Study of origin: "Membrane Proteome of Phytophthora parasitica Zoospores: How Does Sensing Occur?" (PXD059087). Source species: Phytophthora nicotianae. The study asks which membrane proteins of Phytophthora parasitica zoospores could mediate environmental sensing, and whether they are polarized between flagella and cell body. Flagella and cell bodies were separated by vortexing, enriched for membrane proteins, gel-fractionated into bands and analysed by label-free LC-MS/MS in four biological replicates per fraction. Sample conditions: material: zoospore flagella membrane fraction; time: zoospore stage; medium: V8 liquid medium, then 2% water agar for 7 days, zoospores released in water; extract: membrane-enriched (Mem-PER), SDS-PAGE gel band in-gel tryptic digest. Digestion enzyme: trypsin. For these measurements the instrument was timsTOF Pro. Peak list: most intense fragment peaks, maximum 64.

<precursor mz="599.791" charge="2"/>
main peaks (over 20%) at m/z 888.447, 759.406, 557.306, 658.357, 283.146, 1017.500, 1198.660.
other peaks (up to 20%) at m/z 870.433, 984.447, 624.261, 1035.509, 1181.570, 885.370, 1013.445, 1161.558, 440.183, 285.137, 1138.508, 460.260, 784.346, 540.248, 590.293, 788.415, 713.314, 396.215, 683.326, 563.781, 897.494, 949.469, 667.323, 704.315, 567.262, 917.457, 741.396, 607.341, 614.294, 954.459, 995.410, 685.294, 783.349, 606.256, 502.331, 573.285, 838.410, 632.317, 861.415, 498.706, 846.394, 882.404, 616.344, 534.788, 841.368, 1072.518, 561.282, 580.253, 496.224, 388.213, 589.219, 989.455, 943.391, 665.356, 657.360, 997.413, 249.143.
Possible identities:
1) YFETTPANAGK [very high, 99%]
Modifications: none; Elemental formula: C54H79N13O18; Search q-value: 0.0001; Observed mass: 1197.567 Da; Order taken from the database: A7-K11
Fragment matches: 283.15 is a2, 440.18 is b3, 460.26 is y5, 557.31 is y6, 624.26 is b5-H2O, 658.36 is y7, 741.40 is y8-H2O, 759.41 is y8, 870.43 is y9-H2O, 888.45 is y9, 1017.50 is y10-H2O, 1035.51 is y10